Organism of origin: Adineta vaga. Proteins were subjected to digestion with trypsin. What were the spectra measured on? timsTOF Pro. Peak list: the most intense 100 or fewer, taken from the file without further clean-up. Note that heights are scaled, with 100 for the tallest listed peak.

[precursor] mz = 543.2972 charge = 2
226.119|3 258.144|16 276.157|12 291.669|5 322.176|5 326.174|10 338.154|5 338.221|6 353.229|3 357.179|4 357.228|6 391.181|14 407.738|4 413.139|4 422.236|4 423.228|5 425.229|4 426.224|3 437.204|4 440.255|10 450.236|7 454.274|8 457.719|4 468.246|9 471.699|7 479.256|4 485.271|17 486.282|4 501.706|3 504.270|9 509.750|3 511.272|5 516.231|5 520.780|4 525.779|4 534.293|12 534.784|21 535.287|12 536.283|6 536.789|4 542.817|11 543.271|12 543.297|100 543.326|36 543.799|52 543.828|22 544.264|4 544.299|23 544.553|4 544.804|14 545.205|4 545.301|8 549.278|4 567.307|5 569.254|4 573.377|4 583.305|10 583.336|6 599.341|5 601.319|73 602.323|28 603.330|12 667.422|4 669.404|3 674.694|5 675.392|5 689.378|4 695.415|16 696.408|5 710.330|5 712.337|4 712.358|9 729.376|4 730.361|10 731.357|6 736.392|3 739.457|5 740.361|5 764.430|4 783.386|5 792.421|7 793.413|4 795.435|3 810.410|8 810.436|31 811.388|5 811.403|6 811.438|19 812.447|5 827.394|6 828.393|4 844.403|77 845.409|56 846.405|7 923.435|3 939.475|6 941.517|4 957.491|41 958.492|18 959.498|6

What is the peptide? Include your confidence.
1. KLNEPIDEK | 99%

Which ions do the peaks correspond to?
258.144 = y2-H2O, 276.157 = y2, 291.669 = b5 2+, 326.174 = int(PID), 338.221 = b3-H2O, 357.179 = int(LNE), 391.181 = y3, 468.246 = b4-NH3, 479.256 = y8 2+, 485.271 = b4, 504.270 = y4, 534.293 = prec-H2O 2+, 534.784 = prec-NH3 2+, 535.287 = prec-NH3 2+ iso1, 543.297 = prec 2+, 543.799 = prec 2+ iso1, 544.299 = prec 2+ iso2, 544.804 = prec 2+ iso3, 583.305 = y5-H2O, 601.319 = y5, 602.323 = y5 iso1, 603.330 = y5 iso2, 695.415 = b6, 712.358 = y6-H2O, 730.361 = y6, 792.421 = b7-H2O, 793.413 = b7-NH3, 810.436 = b7, 811.438 = b7 iso1, 812.447 = b7 iso2, 827.394 = y7-NH3, 828.393 = y7-NH3 iso1, 844.403 = y7, 845.409 = y7 iso1, 846.405 = y7 iso2, 939.475 = b8, 957.491 = y8, 958.492 = y8 iso1, 959.498 = y8 iso2

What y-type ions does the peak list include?
y2, y3, y4, y5, y6, y7 and y8.

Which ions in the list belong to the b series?
b4, b5, b6, b7 and b8.

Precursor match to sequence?
Theoretical m/z 543.2955; mass error +3.1 ppm.